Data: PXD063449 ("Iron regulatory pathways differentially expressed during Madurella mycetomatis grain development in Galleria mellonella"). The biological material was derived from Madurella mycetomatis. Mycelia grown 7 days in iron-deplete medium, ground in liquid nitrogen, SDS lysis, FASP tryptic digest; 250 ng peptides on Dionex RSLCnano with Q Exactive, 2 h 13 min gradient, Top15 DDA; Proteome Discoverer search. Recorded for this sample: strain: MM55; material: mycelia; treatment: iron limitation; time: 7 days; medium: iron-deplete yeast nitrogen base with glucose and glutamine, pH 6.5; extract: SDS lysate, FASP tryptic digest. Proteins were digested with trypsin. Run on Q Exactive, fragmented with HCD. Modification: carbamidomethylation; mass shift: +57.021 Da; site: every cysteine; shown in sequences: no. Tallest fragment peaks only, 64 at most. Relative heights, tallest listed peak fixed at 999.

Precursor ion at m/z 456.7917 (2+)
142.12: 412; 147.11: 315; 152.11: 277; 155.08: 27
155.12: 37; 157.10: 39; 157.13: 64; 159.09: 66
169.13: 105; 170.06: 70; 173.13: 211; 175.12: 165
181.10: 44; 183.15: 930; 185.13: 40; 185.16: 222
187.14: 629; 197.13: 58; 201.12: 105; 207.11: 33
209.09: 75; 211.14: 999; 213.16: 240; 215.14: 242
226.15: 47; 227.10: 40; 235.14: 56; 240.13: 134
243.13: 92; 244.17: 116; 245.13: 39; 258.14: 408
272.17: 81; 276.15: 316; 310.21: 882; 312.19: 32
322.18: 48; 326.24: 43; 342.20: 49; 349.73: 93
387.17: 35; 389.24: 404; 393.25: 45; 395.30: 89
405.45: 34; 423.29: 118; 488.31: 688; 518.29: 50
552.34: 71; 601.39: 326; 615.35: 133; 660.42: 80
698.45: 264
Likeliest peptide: LTPIVIEK (99%)
Modified residues: none
Elemental formula: C43H77N9O12
Calculated monoisotopic mass: 911.5692 Da
Precursor error: -0.4 ppm
Bonds covered: 6 of 7
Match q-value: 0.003
Organism: Madurella mycetomatis
Observed mass: 911.569 Da
Residues whose order the peaks leave open: L1-T2
Peak annotations:
  310.21 internal PIV
  488.31 y4
  187.14 a2
  258.14 y2-H2O
  389.24 y3
  601.39 y5
  276.15 y2
  147.11 y1
  698.45 y6
  215.14 b2
  423.29 internal PIVI
  349.73 y6++
  552.34 internal PIVIE
  197.13 b2-H2O
  342.20 internal VIE
  326.24 internal IVI
  312.19 b3